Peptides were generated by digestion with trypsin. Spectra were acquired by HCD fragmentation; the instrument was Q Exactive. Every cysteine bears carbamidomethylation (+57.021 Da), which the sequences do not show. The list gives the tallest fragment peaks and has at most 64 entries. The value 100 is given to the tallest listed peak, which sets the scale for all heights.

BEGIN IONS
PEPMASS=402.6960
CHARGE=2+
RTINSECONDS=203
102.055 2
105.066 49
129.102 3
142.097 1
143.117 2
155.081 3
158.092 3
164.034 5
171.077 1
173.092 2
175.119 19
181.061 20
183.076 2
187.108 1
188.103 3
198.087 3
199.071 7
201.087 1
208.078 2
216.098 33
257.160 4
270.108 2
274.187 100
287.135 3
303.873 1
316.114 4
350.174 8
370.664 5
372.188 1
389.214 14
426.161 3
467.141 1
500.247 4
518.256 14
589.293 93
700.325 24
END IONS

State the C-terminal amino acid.
R = arginine.

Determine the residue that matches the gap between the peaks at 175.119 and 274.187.
Gap of 99.068 observed, consistent with residue mass 99.068 for valine (V).

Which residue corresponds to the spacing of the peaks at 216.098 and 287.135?
The separation is 71.037, consistent with alanine (A) at residue mass 71.037.

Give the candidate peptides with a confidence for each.
- SQAEDVR, probability 0.99

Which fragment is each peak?
274.187 y2 | 589.293 y5 | 216.098 b2 | 700.325 y6-17 | 175.119 y1 | 518.256 y4 | 389.214 y3 | 350.174 y6-18^2 | 199.071 b2-17 | 257.160 y2-17 | 316.114 int(AED) | 500.247 y4-18 | 158.092 y1-17 | 188.103 a2 | 287.135 b3 | 198.087 b2-18 | 102.055 imm(E) | 173.092 int(AE-28) | 270.108 b3-17 | 183.076 int(AE-18) | 201.087 int(AE) | 372.188 y3-17

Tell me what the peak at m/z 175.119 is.
m/z: 175.119 | Ion: y1 | Description: the last residue (R), charge 1+

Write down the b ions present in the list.
b2 and b3.

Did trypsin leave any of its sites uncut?
None present.